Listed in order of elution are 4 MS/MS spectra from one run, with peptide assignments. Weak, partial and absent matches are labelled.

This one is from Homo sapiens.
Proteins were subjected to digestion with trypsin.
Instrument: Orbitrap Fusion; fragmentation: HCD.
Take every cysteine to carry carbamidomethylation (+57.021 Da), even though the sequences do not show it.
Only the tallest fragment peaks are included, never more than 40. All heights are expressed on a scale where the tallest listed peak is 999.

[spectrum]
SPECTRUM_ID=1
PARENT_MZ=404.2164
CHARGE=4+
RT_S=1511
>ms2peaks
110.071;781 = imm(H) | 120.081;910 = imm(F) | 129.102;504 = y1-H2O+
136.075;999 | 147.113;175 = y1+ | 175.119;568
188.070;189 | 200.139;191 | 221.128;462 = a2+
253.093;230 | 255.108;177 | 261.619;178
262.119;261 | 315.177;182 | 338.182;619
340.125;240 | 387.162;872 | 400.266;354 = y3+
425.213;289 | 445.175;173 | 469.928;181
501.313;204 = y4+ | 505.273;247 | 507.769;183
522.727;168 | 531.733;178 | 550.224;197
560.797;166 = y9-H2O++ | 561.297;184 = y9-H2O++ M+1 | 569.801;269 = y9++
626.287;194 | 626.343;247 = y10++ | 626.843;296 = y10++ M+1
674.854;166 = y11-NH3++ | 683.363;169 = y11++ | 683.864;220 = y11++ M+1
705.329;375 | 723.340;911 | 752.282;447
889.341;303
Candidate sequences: {"TFNLEKQN[Deamidated]HTPRK": "65%", "TFNLEKQ[Deamidated]NHTPRK": "25%"}
Precursor neutral mass: 1612.836 Da

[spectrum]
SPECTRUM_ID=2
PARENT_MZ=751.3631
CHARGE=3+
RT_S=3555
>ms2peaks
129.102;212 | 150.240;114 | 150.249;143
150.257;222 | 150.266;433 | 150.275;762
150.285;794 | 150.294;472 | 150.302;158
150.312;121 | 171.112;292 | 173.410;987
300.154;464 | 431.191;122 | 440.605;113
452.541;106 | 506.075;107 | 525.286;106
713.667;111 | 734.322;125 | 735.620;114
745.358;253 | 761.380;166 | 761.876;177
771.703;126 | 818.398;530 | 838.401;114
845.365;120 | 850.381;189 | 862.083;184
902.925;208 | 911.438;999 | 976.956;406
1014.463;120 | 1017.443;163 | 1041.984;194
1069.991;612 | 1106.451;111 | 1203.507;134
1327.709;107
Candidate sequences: no reliable match
Precursor neutral mass: 2251.067 Da

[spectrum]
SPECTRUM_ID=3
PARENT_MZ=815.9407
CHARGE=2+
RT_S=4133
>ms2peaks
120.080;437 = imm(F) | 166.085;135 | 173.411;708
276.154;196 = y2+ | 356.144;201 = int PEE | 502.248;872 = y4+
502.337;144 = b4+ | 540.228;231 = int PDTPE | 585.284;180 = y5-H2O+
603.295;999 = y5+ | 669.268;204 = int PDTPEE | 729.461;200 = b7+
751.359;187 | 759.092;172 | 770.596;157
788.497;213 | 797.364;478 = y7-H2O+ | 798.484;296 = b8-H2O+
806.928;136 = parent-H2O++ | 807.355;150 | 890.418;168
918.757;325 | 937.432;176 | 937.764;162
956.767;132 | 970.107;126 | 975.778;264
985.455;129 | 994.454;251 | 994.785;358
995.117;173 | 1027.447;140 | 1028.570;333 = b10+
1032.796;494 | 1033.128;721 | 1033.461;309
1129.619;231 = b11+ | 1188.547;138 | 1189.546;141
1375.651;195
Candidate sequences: {"K[Methyl]IFVGGLSPDTPEEK": "40%"}
Precursor neutral mass: 1629.867 Da

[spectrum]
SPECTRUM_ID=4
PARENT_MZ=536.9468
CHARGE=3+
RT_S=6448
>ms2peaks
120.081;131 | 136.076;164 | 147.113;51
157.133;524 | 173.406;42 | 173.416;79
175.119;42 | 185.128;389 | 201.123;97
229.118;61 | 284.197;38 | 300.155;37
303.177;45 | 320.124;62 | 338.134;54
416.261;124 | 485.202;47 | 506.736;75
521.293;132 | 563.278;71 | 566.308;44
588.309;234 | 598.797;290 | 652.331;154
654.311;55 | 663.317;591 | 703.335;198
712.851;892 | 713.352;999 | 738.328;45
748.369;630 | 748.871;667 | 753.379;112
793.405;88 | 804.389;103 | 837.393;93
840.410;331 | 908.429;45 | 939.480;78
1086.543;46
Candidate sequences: no peptide assigned
Precursor neutral mass: 1607.819 Da